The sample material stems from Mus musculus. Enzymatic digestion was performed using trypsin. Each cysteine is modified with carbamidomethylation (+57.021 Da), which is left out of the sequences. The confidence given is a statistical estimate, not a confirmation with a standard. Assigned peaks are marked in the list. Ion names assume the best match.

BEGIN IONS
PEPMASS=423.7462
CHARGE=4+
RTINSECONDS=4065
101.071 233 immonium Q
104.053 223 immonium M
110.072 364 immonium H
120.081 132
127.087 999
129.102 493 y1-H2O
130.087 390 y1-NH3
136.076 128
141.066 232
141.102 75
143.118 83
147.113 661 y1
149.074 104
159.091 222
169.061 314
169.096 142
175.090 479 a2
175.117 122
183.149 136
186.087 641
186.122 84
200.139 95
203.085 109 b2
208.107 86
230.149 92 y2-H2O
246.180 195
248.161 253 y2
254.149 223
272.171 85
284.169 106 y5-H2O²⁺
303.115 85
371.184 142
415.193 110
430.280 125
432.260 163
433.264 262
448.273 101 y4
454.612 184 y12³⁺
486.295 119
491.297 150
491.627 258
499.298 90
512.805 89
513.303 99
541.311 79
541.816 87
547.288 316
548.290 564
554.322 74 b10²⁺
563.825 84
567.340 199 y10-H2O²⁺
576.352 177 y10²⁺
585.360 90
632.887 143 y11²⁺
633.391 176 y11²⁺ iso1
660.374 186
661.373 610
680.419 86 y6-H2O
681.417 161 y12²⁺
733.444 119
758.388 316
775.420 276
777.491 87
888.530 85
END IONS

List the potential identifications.
AMQPILRPSIHTVTK
Certainty: 99%

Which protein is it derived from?
Integrin alpha-L (Itgal, P24063), residues 746 to 760.

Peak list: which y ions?
y1, y2, y4, y10, y11 and y12.